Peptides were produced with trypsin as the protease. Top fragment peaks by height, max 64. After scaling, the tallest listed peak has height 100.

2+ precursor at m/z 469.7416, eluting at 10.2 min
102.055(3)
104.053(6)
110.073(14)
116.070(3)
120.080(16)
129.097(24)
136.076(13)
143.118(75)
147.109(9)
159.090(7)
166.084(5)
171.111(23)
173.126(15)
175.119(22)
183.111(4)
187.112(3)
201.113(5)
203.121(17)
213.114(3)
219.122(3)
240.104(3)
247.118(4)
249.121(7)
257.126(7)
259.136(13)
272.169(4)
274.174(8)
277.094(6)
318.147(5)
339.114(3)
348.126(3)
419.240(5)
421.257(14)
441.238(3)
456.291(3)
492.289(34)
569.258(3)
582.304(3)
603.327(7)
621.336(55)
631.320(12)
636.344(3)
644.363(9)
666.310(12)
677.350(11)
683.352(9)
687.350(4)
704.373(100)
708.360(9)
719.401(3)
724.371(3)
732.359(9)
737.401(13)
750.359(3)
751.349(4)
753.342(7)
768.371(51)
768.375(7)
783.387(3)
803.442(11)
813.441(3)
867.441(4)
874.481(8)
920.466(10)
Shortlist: {"AVM[Oxidation]EAFVR": 0.99}
Molecular formula: C41H67N11O12S
Theoretical neutral mass: 937.4691 Da
Error: -0.5 ppm
Matched intensity: 56%
Cleavages seen: 6 of 7
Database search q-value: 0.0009
Neutral mass: 937.469 Da
Stretches of unproven order: F6-V7
Fragment ions: 102.055 E immonium, 104.053 M immonium, 120.080 F immonium, 143.118 a2, 171.111 b2, 175.119 y1, 318.147 b3, 421.257 y3, 492.289 y4, 603.327 y5-H2O, 621.336 y5, 704.373 y6-CH4SO, 750.359 y6-H2O, 751.349 y6-NH3, 768.371 y6, 803.442 y7-CH4SO, 867.441 y7